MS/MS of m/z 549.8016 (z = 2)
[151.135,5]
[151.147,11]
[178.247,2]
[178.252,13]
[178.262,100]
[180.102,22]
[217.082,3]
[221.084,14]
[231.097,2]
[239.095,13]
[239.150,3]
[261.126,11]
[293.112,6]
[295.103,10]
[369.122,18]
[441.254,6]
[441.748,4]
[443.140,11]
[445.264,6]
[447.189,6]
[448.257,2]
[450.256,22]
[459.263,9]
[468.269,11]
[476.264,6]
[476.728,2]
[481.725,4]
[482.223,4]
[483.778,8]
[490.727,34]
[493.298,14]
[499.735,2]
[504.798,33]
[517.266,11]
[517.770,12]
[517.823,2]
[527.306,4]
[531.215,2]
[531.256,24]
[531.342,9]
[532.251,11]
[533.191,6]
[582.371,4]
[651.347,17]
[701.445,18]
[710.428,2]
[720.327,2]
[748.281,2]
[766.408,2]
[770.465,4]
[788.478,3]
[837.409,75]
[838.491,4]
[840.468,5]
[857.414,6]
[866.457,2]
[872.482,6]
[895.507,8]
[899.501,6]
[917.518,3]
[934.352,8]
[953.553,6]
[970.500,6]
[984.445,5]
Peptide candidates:
* VRFKGLSEY	very likely, 90%
Modifications: none; Formula: C51H79N13O14; Explained intensity: 12%; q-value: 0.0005; Protein match: Nuclear protein MDM1 (MDM1, Q8TC05); Taxon: Homo sapiens; Precursor neutral mass: 1097.589 Da; Order not fixed by the main ion series: V1-K4, G5-L6
Peak labels: b2-NH3 at 239.15 | y2-H2O at 293.11 | b8-H2O^2 at 450.26 | b8^2 at 459.26 | b4 at 531.34 | b6 at 701.45 | b7-H2O at 770.47 | b7 at 788.48 | b8-H2O at 899.50 | b8 at 917.52

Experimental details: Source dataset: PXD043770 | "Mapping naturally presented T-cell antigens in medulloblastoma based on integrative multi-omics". Sample: Homo sapiens. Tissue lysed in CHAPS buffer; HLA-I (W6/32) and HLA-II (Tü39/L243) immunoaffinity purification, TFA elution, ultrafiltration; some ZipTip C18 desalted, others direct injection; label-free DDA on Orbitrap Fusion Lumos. Sample conditions: material: brain tumor tissue; clinical group: medulloblastoma; extract: HLA class I immunoprecipitation (W6/32). Protease digestion: not performed. Instrument used: Orbitrap Fusion Lumos. Fragmentation used: CID.